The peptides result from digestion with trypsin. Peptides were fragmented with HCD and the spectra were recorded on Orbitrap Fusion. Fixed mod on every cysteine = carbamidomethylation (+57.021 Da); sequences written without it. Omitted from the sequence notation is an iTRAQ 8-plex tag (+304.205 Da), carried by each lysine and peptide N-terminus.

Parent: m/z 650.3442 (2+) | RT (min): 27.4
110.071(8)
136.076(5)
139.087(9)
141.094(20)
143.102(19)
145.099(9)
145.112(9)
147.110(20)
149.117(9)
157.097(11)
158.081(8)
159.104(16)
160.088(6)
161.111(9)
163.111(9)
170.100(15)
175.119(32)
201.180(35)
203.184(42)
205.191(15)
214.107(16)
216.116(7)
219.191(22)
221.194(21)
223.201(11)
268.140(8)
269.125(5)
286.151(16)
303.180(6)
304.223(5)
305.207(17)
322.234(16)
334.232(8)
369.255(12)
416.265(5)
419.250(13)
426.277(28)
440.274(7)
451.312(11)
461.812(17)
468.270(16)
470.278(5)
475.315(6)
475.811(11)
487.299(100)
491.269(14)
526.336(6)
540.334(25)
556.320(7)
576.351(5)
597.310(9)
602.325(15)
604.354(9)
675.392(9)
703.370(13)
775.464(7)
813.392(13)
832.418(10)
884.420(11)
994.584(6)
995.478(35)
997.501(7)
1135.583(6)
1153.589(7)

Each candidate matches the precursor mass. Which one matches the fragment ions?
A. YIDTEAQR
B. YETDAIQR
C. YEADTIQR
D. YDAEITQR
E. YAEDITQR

Option B: YETDAIQR. Count of matched b and y ions: 5 for A, 12 for B, 9 for C, 5 for D and 5 for E.

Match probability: 99%
Ions assigned: imm. Y at 136.076, y(1)+ at 175.119, y(2)-NH3+ at 286.151, y(2)+ at 303.180, y(3)+ at 416.265, a(1)+ at 440.274, b(1)+ at 468.270, y(4)-NH3+ at 470.278, y(4)+ at 487.299, b(2)+ at 597.310, y(5)+ at 602.325, y(6)+ at 703.370, b(4)+ at 813.392, y(7)+ at 832.418, b(5)+ at 884.420, b(6)+ at 997.501